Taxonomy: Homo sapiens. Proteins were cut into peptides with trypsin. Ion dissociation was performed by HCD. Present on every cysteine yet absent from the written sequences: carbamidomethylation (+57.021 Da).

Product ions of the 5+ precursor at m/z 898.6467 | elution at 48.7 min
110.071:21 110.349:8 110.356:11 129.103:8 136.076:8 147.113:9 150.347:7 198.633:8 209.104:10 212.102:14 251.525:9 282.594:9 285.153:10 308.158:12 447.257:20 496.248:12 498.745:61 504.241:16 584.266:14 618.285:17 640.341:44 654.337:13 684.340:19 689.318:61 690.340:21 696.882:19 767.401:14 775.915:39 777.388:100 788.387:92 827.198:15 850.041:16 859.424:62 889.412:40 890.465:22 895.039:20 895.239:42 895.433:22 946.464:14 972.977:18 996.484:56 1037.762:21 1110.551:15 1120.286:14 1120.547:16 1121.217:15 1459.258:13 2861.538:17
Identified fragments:
| m/z | ion |
|---|---|
| 147.11 | y1 +K |
| 504.24 | y4 +NQD |
| 618.29 | y5 +N |
| 689.32 | y6 +A |
| 788.39 | y7 +V |
| 859.42 | y8 +A |
| 996.48 | y9 +H |
| 498.75 | y9^2+ |
| 640.34 | y12^2+ +GLI |
| 696.88 | y13^2+ +I |
| 775.92 | y15^2+ +GT |
| 285.15 | b2 +(carb)-QI |
| 129.10 | y1-H2O |
| 895.24 | prec-NH3^5+ |
| 209.10 | HA internal |
| 110.07 | imm. H |
| 136.08 | imm. Y |
| 895.43 | prec-NH3^5+ M+1 |
Peptide call: (carb)-QIEELKGQEVSPKVYFMKQTIGN(deam)SCGTIGLIHAVANNQDK [25%]; else (carb)-QIEELKGQEVSPKVYFMKQTIGNSCGTIGLIHAVANNQDK isolated at M+1 [25%]; else (carb)-QIEELKGQEVSPKVYFMKQ(deam)TIGNSCGTIGLIHAVANNQDK [15%]; else (carb)-QIEELKGQ(deam)EVSPKVYFMKQTIGNSCGTIGLIHAVANNQDK [15%]
Neutral mass: 4488.197 Da